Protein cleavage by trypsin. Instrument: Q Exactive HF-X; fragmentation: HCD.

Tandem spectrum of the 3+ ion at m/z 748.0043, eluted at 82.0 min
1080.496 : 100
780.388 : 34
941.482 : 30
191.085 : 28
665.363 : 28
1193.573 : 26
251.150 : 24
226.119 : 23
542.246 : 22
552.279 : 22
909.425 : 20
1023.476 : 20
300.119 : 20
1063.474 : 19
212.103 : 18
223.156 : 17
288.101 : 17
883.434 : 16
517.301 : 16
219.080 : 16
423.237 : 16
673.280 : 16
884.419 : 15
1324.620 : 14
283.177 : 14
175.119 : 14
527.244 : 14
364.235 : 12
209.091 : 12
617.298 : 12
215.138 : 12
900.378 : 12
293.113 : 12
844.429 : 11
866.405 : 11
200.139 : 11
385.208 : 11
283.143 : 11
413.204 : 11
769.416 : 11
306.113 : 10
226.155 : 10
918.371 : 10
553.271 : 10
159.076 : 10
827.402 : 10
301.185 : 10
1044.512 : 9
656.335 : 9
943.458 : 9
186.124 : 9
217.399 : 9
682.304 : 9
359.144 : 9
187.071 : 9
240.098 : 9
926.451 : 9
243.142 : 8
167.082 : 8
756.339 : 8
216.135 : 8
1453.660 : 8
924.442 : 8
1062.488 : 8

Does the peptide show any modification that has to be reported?
None.

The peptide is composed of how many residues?
Length: 20 residues.

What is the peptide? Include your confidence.
SMSAPSDLEMIGNEDLEFTR
Confidence in the match: near certain

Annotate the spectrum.
175.12 y1 | 423.24 y3 | 552.28 y4 | 665.36 y5 | 780.39 y6 | 909.43 y7 | 1023.48 y8 | 1080.50 y9 | 1193.57 y10 | 1324.62 y11 | 1453.66 y12 | 219.08 b2 | 306.11 b3 | 1062.49 y9-H2O | 1063.47 y9-NH3 | 288.10 b3-H2O | 359.14 b4-H2O | 900.38 b9-H2O | 191.09 a2 | 159.08 int. SA | 300.12 int. PSD | 413.20 int. PSDL | 542.25 int. PSDLE

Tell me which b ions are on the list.
b2 and b3.